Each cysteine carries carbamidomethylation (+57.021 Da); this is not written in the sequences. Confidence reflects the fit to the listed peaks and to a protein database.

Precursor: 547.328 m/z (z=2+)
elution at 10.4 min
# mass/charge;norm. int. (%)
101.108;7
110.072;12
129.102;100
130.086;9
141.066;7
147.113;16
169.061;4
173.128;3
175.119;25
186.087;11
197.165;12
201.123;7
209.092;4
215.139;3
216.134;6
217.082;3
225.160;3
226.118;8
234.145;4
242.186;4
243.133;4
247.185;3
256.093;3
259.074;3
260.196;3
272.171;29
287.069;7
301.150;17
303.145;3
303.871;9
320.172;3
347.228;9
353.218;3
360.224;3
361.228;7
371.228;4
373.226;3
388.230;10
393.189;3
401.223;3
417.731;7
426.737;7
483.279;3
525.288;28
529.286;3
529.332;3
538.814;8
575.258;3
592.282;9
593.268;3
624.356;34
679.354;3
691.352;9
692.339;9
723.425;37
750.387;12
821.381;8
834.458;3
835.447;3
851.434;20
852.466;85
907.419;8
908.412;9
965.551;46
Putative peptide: KLEVVHNVR, 0.99
PTMs: none
Elemental formula: C48H84N16O13
Calculated mass: 1092.6404 Da
Matched intensity: 46%
Backbone bonds with an ion: 7 of 8
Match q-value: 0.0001
Protein match: Leucine-rich repeat-containing protein 14B (LRRC14B, A6NHZ5)
Taxon: Homo sapiens
Order taken from the database: N7-V8
Labelled peaks: 101.11 a1 | 110.07 Imm-H | 175.12 y1 | 215.14 internal-LE-CO | 225.16 b2-NH3 | 242.19 b2 | 243.13 internal-LE | 353.22 b3-H2O | 371.23 b3 | 388.23 y3 | 417.73 y7-H2O(2+) | 426.74 y7(2+) | 483.28 y8(2+) | 525.29 y4 | 538.81 p-NH3(2+) | 624.36 y5 | 723.43 y6 | 834.46 y7-H2O | 835.45 y7-NH3 | 852.47 y7 | 965.55 y8

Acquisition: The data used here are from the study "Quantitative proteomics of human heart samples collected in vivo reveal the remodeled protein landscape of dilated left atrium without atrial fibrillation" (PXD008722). Organism(s): Homo sapiens. Recorded for this sample: material: right atrium biopsy; clinical group: mitral valve regurgitation; fraction: 8. The proteins underwent trypsin digestion. Measured on Q Exactive (HCD).